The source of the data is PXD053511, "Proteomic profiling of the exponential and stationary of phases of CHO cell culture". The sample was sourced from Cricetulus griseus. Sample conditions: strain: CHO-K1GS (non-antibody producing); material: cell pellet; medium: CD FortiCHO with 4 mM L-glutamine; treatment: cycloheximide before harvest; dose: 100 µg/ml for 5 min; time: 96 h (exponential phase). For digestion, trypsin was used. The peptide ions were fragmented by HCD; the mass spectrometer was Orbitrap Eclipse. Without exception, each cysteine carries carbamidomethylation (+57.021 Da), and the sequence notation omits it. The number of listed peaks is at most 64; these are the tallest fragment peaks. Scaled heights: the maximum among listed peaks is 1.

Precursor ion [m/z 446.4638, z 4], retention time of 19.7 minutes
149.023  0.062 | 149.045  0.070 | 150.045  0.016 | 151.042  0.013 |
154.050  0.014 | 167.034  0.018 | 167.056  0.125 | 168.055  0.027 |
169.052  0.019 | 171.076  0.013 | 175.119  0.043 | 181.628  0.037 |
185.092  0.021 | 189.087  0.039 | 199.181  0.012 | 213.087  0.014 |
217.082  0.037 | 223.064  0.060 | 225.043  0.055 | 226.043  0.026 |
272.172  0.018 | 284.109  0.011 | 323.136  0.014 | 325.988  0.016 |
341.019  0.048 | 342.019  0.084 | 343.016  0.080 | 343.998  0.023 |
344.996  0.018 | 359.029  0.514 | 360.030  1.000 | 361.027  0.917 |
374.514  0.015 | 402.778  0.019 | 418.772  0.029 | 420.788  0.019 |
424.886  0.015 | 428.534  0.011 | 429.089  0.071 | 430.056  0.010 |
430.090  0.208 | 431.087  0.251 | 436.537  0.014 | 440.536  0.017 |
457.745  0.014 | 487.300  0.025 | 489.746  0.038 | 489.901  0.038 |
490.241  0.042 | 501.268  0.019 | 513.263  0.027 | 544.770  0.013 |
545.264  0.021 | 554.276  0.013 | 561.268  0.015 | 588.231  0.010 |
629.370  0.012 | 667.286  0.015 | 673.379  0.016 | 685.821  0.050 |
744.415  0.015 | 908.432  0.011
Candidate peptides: {"SEVPPDYDKHNPEQK": "90%"}
Elemental formula: C77H115N21O28 | Calculated mass: 1781.8220 Da | Precursor mass error: +2.3 ppm | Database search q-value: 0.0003
Assignments: a2 (189.087), b2 (217.082), y12+++ (489.901), y4 (501.268), y11++ (685.821)